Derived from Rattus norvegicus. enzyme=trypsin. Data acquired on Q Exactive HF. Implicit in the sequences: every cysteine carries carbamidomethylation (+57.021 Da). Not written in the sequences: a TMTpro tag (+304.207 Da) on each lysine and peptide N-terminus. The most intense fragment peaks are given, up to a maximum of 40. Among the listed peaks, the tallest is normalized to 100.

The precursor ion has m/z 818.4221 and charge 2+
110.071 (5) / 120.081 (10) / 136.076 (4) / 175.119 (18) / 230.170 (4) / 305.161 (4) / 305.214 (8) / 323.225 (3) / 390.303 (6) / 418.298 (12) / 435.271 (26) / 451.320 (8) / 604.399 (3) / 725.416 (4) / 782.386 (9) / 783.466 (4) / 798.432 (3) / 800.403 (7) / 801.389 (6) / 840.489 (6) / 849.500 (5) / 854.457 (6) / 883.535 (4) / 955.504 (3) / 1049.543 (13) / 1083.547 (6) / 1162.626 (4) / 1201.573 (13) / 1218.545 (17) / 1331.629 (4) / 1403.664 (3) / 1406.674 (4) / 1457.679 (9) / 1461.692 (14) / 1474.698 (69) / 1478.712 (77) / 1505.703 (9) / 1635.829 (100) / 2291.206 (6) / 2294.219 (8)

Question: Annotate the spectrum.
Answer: y1 175.119, y3 435.271, y6 782.386, y10 1218.545, b1 418.298, b4 725.416, b5 854.457, b6 955.504, b8 1201.573, y2-NH3 305.161, a1 390.303, precursor 1635.829, immonium F 120.081, immonium Y 136.076, tag ion 305.214

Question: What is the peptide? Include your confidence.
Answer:
- IGSYETMDLFR (prob. 0.99)